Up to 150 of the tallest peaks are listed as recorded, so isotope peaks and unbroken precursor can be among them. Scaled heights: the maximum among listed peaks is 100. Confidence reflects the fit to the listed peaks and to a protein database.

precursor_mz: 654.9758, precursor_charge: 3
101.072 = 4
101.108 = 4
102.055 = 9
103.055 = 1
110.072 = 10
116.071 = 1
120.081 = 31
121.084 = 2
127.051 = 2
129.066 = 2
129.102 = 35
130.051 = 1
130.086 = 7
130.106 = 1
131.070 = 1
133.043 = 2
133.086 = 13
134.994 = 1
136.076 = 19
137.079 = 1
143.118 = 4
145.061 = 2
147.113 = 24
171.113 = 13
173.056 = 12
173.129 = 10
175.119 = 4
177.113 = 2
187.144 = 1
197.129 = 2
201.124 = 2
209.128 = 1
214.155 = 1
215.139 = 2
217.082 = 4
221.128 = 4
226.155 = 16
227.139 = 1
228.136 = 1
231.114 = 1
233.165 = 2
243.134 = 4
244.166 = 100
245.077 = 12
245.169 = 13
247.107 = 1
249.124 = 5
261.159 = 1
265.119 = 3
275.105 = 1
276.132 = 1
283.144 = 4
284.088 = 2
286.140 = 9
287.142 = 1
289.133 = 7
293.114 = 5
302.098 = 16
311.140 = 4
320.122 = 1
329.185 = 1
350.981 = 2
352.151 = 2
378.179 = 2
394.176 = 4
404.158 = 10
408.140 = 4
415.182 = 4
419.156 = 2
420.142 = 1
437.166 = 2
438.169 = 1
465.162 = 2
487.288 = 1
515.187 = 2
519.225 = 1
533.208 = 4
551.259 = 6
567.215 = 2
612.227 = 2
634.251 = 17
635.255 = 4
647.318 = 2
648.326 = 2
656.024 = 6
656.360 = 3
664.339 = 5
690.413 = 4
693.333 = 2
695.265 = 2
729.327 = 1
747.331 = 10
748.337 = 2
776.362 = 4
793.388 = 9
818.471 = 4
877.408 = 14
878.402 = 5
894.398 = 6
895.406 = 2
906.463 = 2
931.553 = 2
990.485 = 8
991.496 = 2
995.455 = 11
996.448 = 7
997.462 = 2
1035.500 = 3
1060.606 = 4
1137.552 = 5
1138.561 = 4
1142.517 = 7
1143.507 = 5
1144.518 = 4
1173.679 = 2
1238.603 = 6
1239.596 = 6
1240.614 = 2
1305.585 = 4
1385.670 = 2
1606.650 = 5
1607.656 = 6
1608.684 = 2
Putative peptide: no reliable match
Neutral mass: 1961.906 Da

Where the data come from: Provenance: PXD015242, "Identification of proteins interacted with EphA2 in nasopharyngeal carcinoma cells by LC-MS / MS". Source organism: Homo sapiens. Sample conditions: strain: 5-8F nasopharyngeal carcinoma cell line; material: cell lysate; health: nasopharyngeal carcinoma; extract: anti-EphA2 co-immunoprecipitate, SDS-PAGE in-gel tryptic digest. For digestion, trypsin was used. The instrument in this experiment was Q Exactive; ions were fragmented by HCD.